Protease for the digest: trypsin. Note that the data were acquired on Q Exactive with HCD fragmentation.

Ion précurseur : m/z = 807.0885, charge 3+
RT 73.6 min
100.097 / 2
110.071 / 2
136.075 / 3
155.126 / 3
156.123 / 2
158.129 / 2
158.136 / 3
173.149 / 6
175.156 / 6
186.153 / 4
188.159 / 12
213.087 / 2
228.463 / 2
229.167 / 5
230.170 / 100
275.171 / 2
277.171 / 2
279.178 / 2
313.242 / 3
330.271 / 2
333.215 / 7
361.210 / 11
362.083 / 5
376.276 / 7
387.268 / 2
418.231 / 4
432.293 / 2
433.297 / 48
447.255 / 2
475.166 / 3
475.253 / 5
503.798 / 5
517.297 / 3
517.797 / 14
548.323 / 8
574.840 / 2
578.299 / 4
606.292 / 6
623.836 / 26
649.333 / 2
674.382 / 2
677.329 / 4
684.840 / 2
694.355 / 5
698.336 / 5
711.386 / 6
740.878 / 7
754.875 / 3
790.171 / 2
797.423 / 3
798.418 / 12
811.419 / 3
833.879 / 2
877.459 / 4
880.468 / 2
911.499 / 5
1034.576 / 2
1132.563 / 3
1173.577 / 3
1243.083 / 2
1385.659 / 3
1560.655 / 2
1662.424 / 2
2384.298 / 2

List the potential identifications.
[TMT6plex]-MGGMAK[TMT6plex]PDC[Methylthio]IISYDGK[TMT6plex] [secure, 99%]

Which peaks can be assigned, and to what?
Y immonium 136.075 | internal-PD 213.087 | tag ion 230.170 | a1 333.215 | b1 361.210 | internal-PDC[Methylthio] 362.083 | y1 376.276 | b2 418.231 | y2 433.297 | a3 447.255 | internal-PDC[Methylthio]I 475.166 | b3 475.253 | b6^2 517.797 | y3 548.323 | a4 578.299 | b4 606.292 | b8^2 623.836 | a5 649.333 | b5 677.329 | y4-NH3 694.355 | b9^2 698.336 | y4 711.386 | b10^2 754.875 | y5 798.418 | b11^2 811.419 | y6 911.499 | y8 1173.577 | y10 1385.659

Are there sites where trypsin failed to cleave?
No site was missed.